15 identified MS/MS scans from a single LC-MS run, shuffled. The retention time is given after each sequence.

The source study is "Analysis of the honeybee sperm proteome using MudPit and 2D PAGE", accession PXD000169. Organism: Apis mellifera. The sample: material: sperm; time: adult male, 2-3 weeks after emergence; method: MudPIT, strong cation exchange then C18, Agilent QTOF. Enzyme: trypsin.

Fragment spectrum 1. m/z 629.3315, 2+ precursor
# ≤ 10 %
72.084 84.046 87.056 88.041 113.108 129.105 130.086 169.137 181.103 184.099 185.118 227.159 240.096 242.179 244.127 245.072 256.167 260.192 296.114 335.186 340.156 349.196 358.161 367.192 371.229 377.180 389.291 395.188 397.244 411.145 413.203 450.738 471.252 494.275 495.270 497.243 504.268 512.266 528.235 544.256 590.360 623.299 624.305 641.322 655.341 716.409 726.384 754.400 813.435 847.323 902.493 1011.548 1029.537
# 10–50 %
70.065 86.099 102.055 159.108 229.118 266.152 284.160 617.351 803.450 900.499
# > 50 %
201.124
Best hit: DLEPSVIDEIK
How sure: high
Fragment matches:
immonium P: 70.065
immonium E-H2O: 84.046
a1: 88.041
immonium E: 102.055
y1-H2O: 129.105
y1-NH3: 130.086
a2: 201.124
b2: 229.118
internal-DE: 245.072
y2: 260.192
internal-PSV-H2O: 266.152
internal-PSV: 284.160
b3-H2O: 340.156
b3: 358.161
y3-H2O: 371.229
internal-PSVI: 397.244
internal-EPSV: 413.203
y4: 504.268
internal-PSVID: 512.266
y5: 617.351
b6-H2O: 623.299
b6: 641.322
y6: 716.409
b7: 754.400
y7: 803.450
y8: 900.499
y9-H2O: 1011.548
y9: 1029.537
RT: 19.2 min

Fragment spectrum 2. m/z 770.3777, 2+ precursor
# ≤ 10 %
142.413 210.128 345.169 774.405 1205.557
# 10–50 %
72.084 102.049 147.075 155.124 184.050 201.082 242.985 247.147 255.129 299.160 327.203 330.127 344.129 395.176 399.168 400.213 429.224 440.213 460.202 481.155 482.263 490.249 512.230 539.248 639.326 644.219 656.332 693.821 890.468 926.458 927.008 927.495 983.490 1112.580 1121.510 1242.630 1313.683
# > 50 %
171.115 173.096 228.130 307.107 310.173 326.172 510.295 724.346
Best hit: GAVAEEGSSLETVYK
How sure: high
Fragment matches:
b3-H2O: 210.128
b3: 228.130
b4: 299.160
y2: 310.173
internal-AEE: 330.127
internal-GSSL: 345.169
y4: 510.295
b6-H2O: 539.248
y5: 639.326
y8: 926.458
y9: 983.490
y10: 1112.580
RT: 14.3 min

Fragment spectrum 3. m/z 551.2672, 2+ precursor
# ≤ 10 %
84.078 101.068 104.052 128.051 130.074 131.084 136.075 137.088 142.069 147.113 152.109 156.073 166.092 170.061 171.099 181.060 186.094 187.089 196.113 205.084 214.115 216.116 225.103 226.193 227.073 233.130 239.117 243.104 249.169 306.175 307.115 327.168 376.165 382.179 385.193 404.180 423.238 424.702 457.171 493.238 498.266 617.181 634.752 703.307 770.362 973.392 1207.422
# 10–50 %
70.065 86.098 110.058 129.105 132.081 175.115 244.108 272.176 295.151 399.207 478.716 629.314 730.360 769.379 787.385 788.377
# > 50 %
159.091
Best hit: AGWGTMVSHR
How sure: high
Fragment matches:
a2: 101.068
immonium M: 104.052
immonium W: 159.091
y1: 175.115
internal-GW: 244.108
y2-NH3: 295.151
y3-NH3: 382.179
y7-H2O++: 385.193
y3: 399.207
y8-NH3++: 478.716
y4: 498.266
y5: 629.314
b7: 703.307
y6: 730.360
y7-H2O: 769.379
y7-NH3: 770.362
y7: 787.385
y7 isotope: 788.377
RT: 8.5 min

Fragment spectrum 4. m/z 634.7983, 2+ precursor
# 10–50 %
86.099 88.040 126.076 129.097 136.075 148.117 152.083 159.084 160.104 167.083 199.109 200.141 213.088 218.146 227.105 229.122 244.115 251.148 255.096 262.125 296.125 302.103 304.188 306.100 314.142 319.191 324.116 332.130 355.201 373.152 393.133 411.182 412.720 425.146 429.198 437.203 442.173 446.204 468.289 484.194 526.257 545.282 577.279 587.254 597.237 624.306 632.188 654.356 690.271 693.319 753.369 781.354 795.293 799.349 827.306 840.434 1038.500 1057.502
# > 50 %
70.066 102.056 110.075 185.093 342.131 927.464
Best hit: DPESWGELHAK
How sure: high
Fragment matches:
immonium P: 70.066
immonium L/I: 86.099
a1: 88.040
immonium E: 102.056
a2: 185.093
y2-H2O: 200.141
b2: 213.088
y2: 218.146
a3: 314.142
b3-H2O: 324.116
b3: 342.131
y3: 355.201
internal-WGE: 373.152
y4: 468.289
y10++: 577.279
b5-H2O: 597.237
y6: 654.356
y7: 840.434
y8: 927.464
y9-H2O: 1038.500
RT: 10.0 min

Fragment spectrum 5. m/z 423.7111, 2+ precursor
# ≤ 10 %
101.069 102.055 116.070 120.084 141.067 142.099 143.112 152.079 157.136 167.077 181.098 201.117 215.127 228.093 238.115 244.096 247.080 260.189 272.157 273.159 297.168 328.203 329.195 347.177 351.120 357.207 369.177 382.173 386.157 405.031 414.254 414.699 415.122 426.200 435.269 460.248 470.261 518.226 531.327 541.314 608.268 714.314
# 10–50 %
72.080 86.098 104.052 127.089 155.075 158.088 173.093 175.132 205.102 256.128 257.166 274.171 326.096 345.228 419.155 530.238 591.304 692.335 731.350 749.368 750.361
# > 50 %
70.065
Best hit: PGTMDAVR
How sure: high
Fragment matches:
immonium P: 70.065
immonium V: 72.080
immonium M: 104.052
a2: 127.089
y1-NH3: 158.088
b3-H2O: 238.115
internal-MD: 247.080
b3: 256.128
y2-NH3: 257.166
y3-NH3: 328.203
y3: 345.228
p-H2O++: 414.699
internal-TMDA: 419.155
y4: 460.248
y5: 591.304
y6: 692.335
y7-H2O: 731.350
y7: 749.368
y7 isotope: 750.361
RT: 13.1 min

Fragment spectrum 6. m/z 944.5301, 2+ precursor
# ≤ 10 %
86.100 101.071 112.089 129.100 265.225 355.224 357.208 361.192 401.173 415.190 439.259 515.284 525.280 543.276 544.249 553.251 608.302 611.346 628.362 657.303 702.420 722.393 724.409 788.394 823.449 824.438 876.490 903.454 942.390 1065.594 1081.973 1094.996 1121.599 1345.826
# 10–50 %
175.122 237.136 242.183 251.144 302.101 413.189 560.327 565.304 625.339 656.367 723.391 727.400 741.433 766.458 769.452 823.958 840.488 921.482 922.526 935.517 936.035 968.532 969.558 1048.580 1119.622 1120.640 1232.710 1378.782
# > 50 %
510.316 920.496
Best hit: LKDEGLIAKPTPN(+0.98)HVVR
How sure: high
Fragment matches:
a1: 86.100
immonium R-NH3: 112.089
y1: 175.122
internal-HV: 237.136
b2: 242.183
internal-DEG: 302.101
b3: 357.208
internal-DEGL: 415.190
y4: 510.316
a5: 515.284
b5-H2O: 525.280
b5: 543.276
y10++: 560.327
y5-NH3: 608.302
y5: 625.339
a6: 628.362
b6: 656.367
y6: 722.393
y14++: 766.458
b7: 769.452
y7: 823.449
y15++: 823.958
b8: 840.488
y8-NH3: 903.454
y8: 920.496
p-H2O++: 935.517
p-NH3++: 936.035
y9: 1048.580
b10: 1065.594
y10: 1119.622
y10 isotope: 1120.640
y11: 1232.710
y12: 1345.826
b13: 1378.782
RT: 9.4 min

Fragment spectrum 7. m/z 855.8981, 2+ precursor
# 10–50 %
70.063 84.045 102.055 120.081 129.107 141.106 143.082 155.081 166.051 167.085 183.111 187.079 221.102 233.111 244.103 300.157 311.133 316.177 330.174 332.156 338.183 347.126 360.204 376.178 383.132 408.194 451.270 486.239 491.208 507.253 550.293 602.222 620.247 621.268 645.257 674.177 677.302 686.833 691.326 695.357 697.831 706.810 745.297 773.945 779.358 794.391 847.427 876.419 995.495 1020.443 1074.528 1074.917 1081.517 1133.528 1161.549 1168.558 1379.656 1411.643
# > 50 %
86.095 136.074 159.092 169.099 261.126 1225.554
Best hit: EGLWGSSAEVEDLYR
How sure: high
Fragment matches:
immonium E-H2O: 84.045
immonium L/I: 86.095
a1: 102.055
immonium Y: 136.074
immonium W: 159.092
b3: 300.157
y2: 338.183
y3: 451.270
b4: 486.239
y5: 695.357
y12-NH3++: 697.831
y6: 794.391
y9: 1081.517
y10: 1168.558
y11: 1225.554
y12: 1411.643
RT: 21.4 min

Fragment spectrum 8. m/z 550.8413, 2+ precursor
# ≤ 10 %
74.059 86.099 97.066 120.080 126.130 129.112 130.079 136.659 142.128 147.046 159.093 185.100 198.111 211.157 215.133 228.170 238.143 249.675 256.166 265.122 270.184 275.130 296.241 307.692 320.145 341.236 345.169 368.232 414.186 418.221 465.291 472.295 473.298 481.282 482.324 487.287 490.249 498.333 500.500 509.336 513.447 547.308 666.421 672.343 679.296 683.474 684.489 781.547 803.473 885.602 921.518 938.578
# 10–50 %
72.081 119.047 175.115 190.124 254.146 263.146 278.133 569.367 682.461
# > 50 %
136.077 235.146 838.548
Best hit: YVGVLAPLLR
How sure: high
Fragment matches:
immonium V: 72.081
immonium L/I: 86.099
immonium R: 129.112
immonium Y: 136.077
y1: 175.115
a2: 235.146
internal-VGV: 256.166
b2: 263.146
internal-GVL: 270.184
y4: 498.333
y5: 569.367
y6: 682.461
y6 isotope: 683.474
y6 2nd isotope: 684.489
y7: 781.547
y8: 838.548
RT: 23.9 min

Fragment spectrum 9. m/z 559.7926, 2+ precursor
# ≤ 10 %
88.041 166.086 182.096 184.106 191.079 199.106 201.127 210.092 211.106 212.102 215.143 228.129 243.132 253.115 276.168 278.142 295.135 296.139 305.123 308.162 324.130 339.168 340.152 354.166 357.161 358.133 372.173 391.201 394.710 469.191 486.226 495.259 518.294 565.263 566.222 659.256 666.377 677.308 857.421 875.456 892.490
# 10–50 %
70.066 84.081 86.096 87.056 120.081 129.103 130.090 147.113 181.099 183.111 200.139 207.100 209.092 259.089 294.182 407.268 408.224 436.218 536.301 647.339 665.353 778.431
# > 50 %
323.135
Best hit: EPNLEELFK
How sure: high
Fragment matches:
immonium P: 70.066
immonium K-NH3: 84.081
immonium L/I: 86.096
immonium N: 87.056
immonium F: 120.081
y1-H2O: 129.103
y1-NH3: 130.090
y1: 147.113
internal-PN-CO: 184.106
a2: 199.106
b2-H2O: 209.092
b2-H2O isotope: 210.092
internal-PN: 212.102
internal-LE-CO: 215.143
internal-LE: 243.132
internal-EE: 259.089
y2-H2O: 276.168
y2: 294.182
b3-H2O: 323.135
b3-NH3: 324.130
internal-LEE-H2O: 354.166
internal-LEE: 372.173
y3: 407.268
b4-H2O: 436.218
internal-NLEE: 486.226
y8++: 495.259
y4-H2O: 518.294
y4: 536.301
b5-H2O: 565.263
y5-H2O: 647.339
y5: 665.353
y6: 778.431
y7-NH3: 875.456
y7: 892.490
RT: 21.8 min

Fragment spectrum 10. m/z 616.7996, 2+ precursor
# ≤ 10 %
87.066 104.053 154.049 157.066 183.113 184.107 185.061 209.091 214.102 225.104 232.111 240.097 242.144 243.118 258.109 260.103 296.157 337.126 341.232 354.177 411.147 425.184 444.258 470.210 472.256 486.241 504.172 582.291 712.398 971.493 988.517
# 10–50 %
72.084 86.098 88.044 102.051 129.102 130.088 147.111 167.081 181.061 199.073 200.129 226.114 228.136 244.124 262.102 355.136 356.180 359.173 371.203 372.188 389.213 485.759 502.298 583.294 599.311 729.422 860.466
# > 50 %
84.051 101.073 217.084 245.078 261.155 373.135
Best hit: DEQMLNIQNK
How sure: high
Fragment matches:
immonium L/I: 86.098
immonium Q: 101.073
immonium M: 104.053
y1-H2O: 129.102
y1-NH3: 130.088
y1: 147.111
a2: 217.084
internal-LN: 228.136
internal-QM-CO: 232.111
internal-EQ-H2O: 240.097
y2-NH3: 244.124
b2: 245.078
internal-EQ: 258.109
internal-QM: 260.103
y2: 261.155
internal-MLN: 359.173
y3-H2O: 371.203
y3-NH3: 372.188
b3: 373.135
y3: 389.213
internal-MLNI: 472.256
y8-NH3++: 486.241
y4: 502.298
b4: 504.172
y5-NH3: 599.311
y6-NH3: 712.398
y6: 729.422
y7: 860.466
y8-NH3: 971.493
y8: 988.517
RT: 11.7 min

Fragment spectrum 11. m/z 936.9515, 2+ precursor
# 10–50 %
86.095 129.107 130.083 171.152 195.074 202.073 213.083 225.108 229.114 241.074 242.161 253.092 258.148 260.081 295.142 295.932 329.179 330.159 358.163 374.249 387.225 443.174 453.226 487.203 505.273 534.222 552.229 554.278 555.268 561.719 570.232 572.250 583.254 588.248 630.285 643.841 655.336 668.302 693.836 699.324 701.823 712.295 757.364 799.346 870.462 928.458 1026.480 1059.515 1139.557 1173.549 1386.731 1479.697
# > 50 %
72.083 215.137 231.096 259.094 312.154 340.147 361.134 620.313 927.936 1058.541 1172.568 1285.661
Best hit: EEVETINSTIHDMNLK
How sure: high
Fragment matches:
immonium V: 72.083
immonium L/I: 86.095
y1-NH3: 130.083
internal-TI: 215.137
a2: 231.096
b2-H2O: 241.074
internal-HD: 253.092
b2: 259.094
internal-TIN: 329.179
a3: 330.159
b3-H2O: 340.147
b3: 358.163
y3: 374.249
b4: 487.203
y4: 505.273
b5-H2O: 570.232
b5: 588.248
y5: 620.313
y12++: 693.836
y6: 757.364
y7: 870.462
p-H2O++: 927.936
p-NH3++: 928.458
y9: 1058.541
y10: 1172.568
y11: 1285.661
y12: 1386.731
RT: 16.4 min

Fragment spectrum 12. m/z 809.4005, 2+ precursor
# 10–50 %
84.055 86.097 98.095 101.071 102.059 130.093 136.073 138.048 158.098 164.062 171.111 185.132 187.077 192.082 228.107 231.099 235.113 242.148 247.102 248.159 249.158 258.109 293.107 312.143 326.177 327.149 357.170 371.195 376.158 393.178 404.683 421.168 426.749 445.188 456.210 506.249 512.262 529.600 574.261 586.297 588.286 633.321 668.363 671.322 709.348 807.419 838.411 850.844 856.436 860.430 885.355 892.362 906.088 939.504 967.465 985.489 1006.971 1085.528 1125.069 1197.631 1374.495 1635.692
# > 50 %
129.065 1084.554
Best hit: GAEYIVESTGVYTTK
How sure: high
Fragment matches:
immonium L/I: 86.097
a2: 101.071
b2: 129.065
immonium Y: 136.073
y2: 248.159
b3: 258.109
internal-EY: 293.107
a4: 393.178
b4: 421.168
y4: 512.262
b6: 633.321
y6: 668.363
y8-H2O: 838.411
y8: 856.436
y9-H2O: 967.465
y9: 985.489
y10: 1084.554
y11: 1197.631
RT: 14.5 min

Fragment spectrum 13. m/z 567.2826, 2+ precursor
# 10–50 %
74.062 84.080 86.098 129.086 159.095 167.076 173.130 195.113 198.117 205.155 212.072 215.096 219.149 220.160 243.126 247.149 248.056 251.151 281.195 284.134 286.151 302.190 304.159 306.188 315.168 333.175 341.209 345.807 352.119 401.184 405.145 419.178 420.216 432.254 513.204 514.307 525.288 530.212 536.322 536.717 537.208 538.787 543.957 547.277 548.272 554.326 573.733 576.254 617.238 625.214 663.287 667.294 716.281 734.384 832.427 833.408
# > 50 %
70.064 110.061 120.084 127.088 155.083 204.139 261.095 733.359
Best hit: GPFVWDVEGK
How sure: high
Fragment matches:
immonium P: 70.064
immonium K-NH3: 84.080
immonium F: 120.084
a2: 127.088
b2: 155.083
immonium W: 159.095
y2: 204.139
b3-H2O: 284.134
y3-H2O: 315.168
y3: 333.175
internal-VWD: 401.184
y4: 432.254
y9++: 538.787
y5: 547.277
y5 isotope: 548.272
y6: 733.359
y7: 832.427
RT: 19.0 min

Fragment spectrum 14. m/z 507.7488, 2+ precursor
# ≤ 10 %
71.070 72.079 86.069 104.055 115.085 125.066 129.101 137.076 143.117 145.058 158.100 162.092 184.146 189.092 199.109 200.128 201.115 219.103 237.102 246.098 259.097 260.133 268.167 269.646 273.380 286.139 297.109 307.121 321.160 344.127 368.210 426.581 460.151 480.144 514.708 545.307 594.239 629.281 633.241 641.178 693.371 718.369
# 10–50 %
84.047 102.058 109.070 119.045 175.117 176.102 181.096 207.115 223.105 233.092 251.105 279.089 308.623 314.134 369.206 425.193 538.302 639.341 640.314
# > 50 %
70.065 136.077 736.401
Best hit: YDPTLSYR
How sure: high
Fragment matches:
immonium P: 70.065
immonium P isotope: 71.070
immonium Y: 136.077
y1: 175.117
internal-PT-H2O: 181.096
internal-PT: 199.109
a2: 251.105
y4++: 269.646
b2: 279.089
internal-DPT: 314.134
y2-NH3: 321.160
y4: 538.302
y5: 639.341
y6-H2O: 718.369
y6: 736.401
RT: 11.3 min

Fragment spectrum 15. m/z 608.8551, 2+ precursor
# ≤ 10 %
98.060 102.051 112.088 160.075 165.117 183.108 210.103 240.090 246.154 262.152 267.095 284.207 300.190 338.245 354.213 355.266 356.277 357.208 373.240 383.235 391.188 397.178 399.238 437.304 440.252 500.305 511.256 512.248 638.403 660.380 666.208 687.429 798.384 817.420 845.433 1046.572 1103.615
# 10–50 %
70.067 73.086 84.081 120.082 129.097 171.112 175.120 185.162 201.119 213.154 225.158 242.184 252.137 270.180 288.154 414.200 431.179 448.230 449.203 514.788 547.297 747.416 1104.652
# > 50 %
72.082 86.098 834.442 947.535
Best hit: LGVLSSLVWSR
How sure: high
Fragment matches:
immonium V: 72.082
immonium V isotope: 73.086
immonium L/I: 86.098
immonium R-NH3: 112.088
b2: 171.112
y1: 175.120
internal-LS-H2O: 183.108
internal-LS: 201.119
a3: 242.184
y2: 262.152
b3: 270.180
internal-LSS: 288.154
internal-VLS: 300.190
internal-GVLS: 357.208
internal-LVW: 399.238
y3: 448.230
y9-H2O++: 514.788
y4: 547.297
y5: 660.380
y6: 747.416
y7-NH3: 817.420
y7: 834.442
y8: 947.535
y10: 1103.615
RT: 26.6 min